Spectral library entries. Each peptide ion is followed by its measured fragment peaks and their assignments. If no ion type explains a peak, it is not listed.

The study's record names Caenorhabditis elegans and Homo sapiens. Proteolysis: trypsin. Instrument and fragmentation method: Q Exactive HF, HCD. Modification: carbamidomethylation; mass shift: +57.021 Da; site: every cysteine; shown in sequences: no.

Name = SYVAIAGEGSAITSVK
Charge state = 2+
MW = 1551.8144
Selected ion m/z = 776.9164
# m/z (Th), RelativeIntensity (%), assignment
251.103, 100.00, b2
350.171, 99.22, b3
1019.539, 71.36, y11
129.103, 66.93, y1-H2O
421.209, 65.81, b4
223.108, 63.73, a2
948.503, 60.65, y10
147.113, 47.95, y1
136.076, 41.84, Y immonium
434.262, 37.33, y4
762.440, 22.52, y8
130.087, 22.18, y1-NH3
1132.619, 19.62, y12
403.197, 16.44, b4-H2O
1203.662, 15.74, y13
157.134, 14.28, int. AI-CO
185.129, 14.05, int. AI
333.214, 13.26, y3
171.113, 12.58, int. VA
891.479, 10.94, y9
$$$$
ID confidence: near certain

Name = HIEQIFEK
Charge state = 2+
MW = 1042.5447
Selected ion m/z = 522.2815
# m/z (Th), RelativeIntensity (%), assignment
86.097, 100.00, L/I immonium
110.072, 66.16, H immonium
120.081, 32.35, F immonium
147.113, 30.91, y1
223.156, 28.91, a2
129.103, 27.08, y1-H2O
130.087, 18.88, y1-NH3
258.145, 18.05, y2-H2O
84.081, 17.68, K-NH3 immonium
102.055, 14.44, E immonium
251.150, 14.40, b2
508.253, 12.77, b4
84.045, 10.43, E-H2O immonium
276.156, 9.31, y2
621.338, 8.40, b5
423.225, 7.64, y3
101.071, 7.31, Q immonium
371.192, 6.86, int. IEQ
793.420, 5.00, y6
258.109, 4.62, int. EQ
362.182, 4.47, b3-H2O
277.118, 3.86, int. FE
353.181, 3.47, int. IEQ-H2O
$$$$
ID confidence: near certain

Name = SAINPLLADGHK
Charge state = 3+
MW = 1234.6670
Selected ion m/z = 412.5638
# m/z (Th), RelativeIntensity (%), assignment
86.097, 100.00, L/I immonium
147.113, 59.62, y1
129.102, 40.36, y1-H2O
130.086, 28.54, y1-NH3
131.082, 27.71, a2
159.077, 22.41, b2
110.072, 14.14, H immonium
640.342, 13.57, y6
341.190, 9.84, y3
386.204, 9.83, b4
527.258, 9.70, y5
87.056, 6.98, N immonium
141.066, 6.68, b2-H2O
850.479, 5.83, y8
483.257, 5.33, b5
456.223, 4.67, y4
425.742, 4.24, y8++
244.167, 4.22, a3
88.040, 4.02, D immonium
284.172, 3.87, y2
$$$$
ID confidence: near certain

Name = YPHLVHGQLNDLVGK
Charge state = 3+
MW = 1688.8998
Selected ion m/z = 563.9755
# m/z (Th), RelativeIntensity (%), assignment
136.076, 100.00, Y immonium
204.134, 83.79, y2
129.103, 79.54, y1-H2O
147.113, 69.19, y1
130.087, 40.23, y1-NH3
637.819, 25.90, b11++
186.124, 25.42, y2-H2O
303.203, 24.00, y3
477.269, 23.27, y13+++
943.514, 20.90, y9
343.162, 19.08, int. LND
261.123, 15.09, b2
233.130, 14.47, a2
715.394, 14.37, y13++
187.108, 14.03, y2-NH3
540.795, 13.83, y10++
645.359, 13.34, y6
350.218, 13.23, int. HLV
509.620, 12.83, y14+++
646.872, 11.76, y12++
$$$$
ID confidence: near certain

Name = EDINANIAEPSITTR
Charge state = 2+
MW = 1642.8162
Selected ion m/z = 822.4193
# m/z (Th), RelativeIntensity (%), assignment
874.464, 100.00, y8
674.384, 97.23, y6
1101.594, 40.20, y10
803.427, 28.84, y7
987.547, 28.59, y9
1172.630, 27.42, y11
245.077, 27.13, b2
175.120, 21.09, y1
525.229, 17.89, b5-H2O
299.171, 12.71, int. INA
340.151, 11.73, b3-H2O
543.245, 11.59, b5
377.215, 11.05, y3
227.066, 10.50, b2-H2O
358.162, 8.87, b3
$$$$
ID confidence: near certain